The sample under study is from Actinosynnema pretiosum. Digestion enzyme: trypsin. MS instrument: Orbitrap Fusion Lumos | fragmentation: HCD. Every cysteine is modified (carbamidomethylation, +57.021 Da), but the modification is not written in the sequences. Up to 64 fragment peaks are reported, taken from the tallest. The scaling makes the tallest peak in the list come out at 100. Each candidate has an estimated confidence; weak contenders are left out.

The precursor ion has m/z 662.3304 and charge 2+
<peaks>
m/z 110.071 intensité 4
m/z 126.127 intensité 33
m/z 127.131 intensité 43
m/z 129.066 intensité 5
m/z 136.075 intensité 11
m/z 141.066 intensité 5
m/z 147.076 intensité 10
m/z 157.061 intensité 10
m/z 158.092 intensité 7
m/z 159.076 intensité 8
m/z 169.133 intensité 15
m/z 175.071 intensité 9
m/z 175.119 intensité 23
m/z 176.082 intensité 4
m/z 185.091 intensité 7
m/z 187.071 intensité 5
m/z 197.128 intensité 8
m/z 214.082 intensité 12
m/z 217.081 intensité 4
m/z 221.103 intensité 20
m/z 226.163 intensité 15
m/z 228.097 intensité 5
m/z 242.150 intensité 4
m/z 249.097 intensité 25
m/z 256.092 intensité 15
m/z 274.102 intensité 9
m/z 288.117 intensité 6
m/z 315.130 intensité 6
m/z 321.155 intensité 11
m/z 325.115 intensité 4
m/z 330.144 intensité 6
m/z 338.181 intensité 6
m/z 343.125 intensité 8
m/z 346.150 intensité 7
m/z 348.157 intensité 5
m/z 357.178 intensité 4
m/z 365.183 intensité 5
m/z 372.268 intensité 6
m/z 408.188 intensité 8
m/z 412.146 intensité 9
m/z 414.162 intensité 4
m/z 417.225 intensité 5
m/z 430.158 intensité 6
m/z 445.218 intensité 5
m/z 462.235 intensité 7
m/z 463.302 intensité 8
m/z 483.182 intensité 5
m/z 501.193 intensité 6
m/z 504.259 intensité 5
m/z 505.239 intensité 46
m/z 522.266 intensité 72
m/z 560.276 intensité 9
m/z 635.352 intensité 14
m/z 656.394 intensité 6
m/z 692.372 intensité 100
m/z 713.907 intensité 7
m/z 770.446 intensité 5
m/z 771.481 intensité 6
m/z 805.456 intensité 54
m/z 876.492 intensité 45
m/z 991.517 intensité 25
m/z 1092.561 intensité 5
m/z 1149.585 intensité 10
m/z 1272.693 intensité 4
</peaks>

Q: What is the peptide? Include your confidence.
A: SSGTDALGLPSYR (99%)

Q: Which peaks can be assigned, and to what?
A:
136.075  imm. Y
141.066  internal-GT-H2O
147.076  a2
157.061  b2-H2O
158.092  y1-NH3
159.076  internal-GT
175.071  b2
175.119  y1
185.091  internal-PS
187.071  internal-DA
214.082  b3-H2O
217.081  internal-TD
242.150  internal-ALG
256.092  internal-GTD-H2O
274.102  internal-GTD
288.117  internal-TDA
315.130  b4-H2O
321.155  y2-NH3
330.144  internal-PSY-H2O
338.181  y2
348.157  internal-PSY
357.178  internal-DALG
408.188  y3-NH3
430.158  b5-H2O
501.193  b6-H2O
504.259  y4-H2O
505.239  y4-NH3
522.266  y4
635.352  y5
692.372  y6
805.456  y7
876.492  y8
991.517  y9
1092.561  y10
1149.585  y11

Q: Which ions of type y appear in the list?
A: y1, y2, y4, y5, y6, y7, y8, y9, y10 and y11.

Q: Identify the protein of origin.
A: Phospho-2-dehydro-3-deoxyheptonate aldolase (KCV87_13470, A0AA45R6E7), residues 137 to 149.

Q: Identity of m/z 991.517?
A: m/z 991.517 is due to y9, that is, the last 9 residues (DALGLPSYR), charge 1+.